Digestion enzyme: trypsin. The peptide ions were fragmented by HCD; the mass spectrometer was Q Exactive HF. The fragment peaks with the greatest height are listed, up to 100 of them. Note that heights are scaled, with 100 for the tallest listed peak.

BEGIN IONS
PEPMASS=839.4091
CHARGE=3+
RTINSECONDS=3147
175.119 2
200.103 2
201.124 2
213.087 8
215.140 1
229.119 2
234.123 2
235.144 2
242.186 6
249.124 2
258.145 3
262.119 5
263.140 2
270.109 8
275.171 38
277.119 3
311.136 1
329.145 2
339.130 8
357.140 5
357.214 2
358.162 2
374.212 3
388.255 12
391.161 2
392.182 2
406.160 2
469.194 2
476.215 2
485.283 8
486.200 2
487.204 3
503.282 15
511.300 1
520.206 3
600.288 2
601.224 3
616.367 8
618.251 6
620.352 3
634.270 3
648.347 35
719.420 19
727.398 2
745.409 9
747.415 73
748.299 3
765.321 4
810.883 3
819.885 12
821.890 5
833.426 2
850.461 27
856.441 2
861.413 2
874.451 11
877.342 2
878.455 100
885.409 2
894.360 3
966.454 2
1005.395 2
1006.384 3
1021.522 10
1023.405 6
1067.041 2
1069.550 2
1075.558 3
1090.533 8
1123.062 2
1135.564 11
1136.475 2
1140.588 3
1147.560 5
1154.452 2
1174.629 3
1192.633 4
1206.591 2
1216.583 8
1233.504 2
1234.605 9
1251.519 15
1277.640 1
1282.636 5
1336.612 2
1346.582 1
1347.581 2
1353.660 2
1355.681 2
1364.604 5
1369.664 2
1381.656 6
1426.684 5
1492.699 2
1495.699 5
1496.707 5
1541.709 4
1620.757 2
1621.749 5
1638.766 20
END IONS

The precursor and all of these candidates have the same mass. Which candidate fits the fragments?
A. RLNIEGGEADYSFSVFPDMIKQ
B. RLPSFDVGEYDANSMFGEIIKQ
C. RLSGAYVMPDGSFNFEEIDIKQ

Option C: RLSGAYVMPDGSFNFEEIDIKQ. How many b and y ions does each candidate match? 5 for A, 2 for B and 25 for C.

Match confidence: 0.99
Explained peaks: 275.171 y2, 388.255 y3, 503.282 y4, 616.367 y5, 745.409 y6, 874.451 y7, 1021.522 y8, 1135.564 y9, 1282.636 y10, 1369.664 y11, 1426.684 y12, 1541.709 y13, 1638.766 y14, 819.885 y14^2, 885.409 y15^2, 485.283 b5, 648.347 b6, 747.415 b7, 374.212 b7^2, 878.455 b8, 1090.533 b10, 1147.560 b11, 1381.656 b13, 1495.699 b14, 821.890 b15^2, 258.145 y2-NH3, 727.398 y6-H2O, 856.441 y7-H2O, 1620.757 y14-H2O, 1621.749 y14-NH3, 810.883 y14-H2O^2, 1216.583 b12-H2O, 620.352 a6, 719.420 a7, 850.461 a8, 1353.660 a13, 201.124 int. LS, 213.087 int. PD, 229.119 int. ID, 234.123 int. FN-CO, 235.144 int. YV-CO, 242.186 int. IK, 249.124 int. FE-CO, 262.119 int. FN, 263.140 int. YV, 270.109 int. PDG, 277.119 int. FE, 357.140 int. PDGS, 357.214 int. DIK, 358.162 int. EID, 391.161 int. NFE, 406.160 int. FEE, 487.204 int. EEID, 520.206 int. NFEE, 618.251 int. PDGSFN, 1496.707 b14 iso1